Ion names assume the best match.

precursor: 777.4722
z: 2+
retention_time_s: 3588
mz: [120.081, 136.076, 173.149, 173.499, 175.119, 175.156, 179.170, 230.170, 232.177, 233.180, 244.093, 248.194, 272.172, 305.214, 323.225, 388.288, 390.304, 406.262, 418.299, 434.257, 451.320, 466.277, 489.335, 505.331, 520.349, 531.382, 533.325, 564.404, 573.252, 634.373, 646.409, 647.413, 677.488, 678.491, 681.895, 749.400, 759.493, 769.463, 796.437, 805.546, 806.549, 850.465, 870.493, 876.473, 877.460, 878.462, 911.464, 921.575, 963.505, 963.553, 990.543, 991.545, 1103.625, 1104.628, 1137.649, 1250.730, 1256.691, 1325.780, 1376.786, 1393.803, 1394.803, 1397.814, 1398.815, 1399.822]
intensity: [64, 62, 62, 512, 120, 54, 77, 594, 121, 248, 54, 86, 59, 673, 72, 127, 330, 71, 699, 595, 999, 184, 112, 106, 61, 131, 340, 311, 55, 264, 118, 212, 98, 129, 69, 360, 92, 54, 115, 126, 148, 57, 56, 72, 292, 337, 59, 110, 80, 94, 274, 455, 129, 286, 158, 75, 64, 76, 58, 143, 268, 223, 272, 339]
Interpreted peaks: 451.320 y1, 418.299 b1, 305.214 tag ion, 749.400 b4, 390.304 a1, 564.404 y2, 877.460 b5, 990.543 b6, 634.373 b3, 1103.625 b7, 805.546 y4, 677.488 y3
Peptide call: (tmtpro)-LTDDQLIK(tmtpro), 99%
Modified residues: a TMTpro tag on the N-terminus and a TMTpro tag on K8 | Formula: C57[13C]14H122N12[15N]4O21 | Monoisotopic mass: 1552.9322 Da | Error: -1.5 ppm | Explained intensity: 36% | Cleavages seen: 6 of 7 | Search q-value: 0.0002 | Observed mass: 1552.930 Da

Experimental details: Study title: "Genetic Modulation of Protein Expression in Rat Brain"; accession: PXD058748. The sample was obtained from Rattus norvegicus. Sample details: material: whole brain. Peptides were generated by digestion with trypsin. MS2 spectra: HCD, acquired on Orbitrap Fusion.